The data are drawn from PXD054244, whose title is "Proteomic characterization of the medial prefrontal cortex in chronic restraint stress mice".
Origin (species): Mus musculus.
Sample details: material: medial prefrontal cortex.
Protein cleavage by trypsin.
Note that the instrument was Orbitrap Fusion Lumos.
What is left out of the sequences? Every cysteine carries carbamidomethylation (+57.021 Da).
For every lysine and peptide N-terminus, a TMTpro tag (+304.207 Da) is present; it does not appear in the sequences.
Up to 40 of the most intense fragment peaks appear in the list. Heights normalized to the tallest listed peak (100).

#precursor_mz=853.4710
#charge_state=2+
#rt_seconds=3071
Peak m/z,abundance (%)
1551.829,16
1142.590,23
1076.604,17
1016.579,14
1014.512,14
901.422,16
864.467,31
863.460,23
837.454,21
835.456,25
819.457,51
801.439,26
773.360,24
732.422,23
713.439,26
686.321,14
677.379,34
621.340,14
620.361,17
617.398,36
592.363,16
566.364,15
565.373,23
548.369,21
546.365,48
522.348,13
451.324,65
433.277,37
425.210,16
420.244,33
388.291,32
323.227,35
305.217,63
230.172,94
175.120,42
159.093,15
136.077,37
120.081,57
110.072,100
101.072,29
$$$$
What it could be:
  DSLGWMFNK	99%
PTMs: only the fixed ones
Formula: C66[13C]14H122N14[15N]4O20S
Precursor error: +7.0 ppm
Share of listed intensity explained: 28%
Cleavages seen: 6 of 8
Protein's organism: Mus musculus
Residues whose order the peaks leave open: S2-L3, M6-F7
Assigned peaks: 451.324 (y1), 305.217 (intact tag), 120.081 (Imm-F), 677.379 (b4), 420.244 (b1), 565.373 (y2), 863.460 (b5), 620.361 (b3), 592.363 (a3), 159.093 (Imm-W)